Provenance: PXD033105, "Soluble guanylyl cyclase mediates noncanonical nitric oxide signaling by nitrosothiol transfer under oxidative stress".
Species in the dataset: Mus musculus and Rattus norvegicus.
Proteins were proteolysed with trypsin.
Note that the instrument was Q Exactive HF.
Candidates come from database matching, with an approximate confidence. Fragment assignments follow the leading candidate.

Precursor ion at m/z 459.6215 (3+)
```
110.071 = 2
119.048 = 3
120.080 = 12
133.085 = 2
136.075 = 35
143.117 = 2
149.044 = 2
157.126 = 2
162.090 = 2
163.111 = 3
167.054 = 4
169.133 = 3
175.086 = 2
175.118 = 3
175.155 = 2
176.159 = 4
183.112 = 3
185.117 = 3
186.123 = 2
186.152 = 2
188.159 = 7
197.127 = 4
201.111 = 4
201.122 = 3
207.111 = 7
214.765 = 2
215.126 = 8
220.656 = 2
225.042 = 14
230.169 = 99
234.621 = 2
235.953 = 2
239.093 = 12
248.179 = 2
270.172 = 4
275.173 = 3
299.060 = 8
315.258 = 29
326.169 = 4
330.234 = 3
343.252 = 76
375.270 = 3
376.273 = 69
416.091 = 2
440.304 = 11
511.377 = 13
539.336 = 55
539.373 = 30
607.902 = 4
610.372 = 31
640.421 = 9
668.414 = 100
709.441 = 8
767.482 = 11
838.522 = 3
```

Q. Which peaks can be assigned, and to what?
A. 376.273 (y1), 539.336 (y2), 270.172 (y2^2+), 610.372 (y3), 709.441 (y4), 343.252 (b1), 440.304 (b2), 539.373 (b3), 668.414 (b4), 767.482 (b5), 838.522 (b6), 315.258 (a1), 511.377 (a3), 640.421 (a4), 169.133 (int PV-CO), 197.127 (int PV), 326.169 (int PVE), 136.075 (imm. Y), 230.169 (tag ion)

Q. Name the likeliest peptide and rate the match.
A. (+229.16)-LPVEVAYK(+229.16), probability 99%

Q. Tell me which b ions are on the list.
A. b1, b2, b3, b4, b5 and b6.

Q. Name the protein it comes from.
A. Plectin (Plec, Q9QXS1, Mus musculus), residues 4205 to 4212 (shared; other genes: 1).

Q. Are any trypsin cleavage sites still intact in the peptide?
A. The peptide contains none.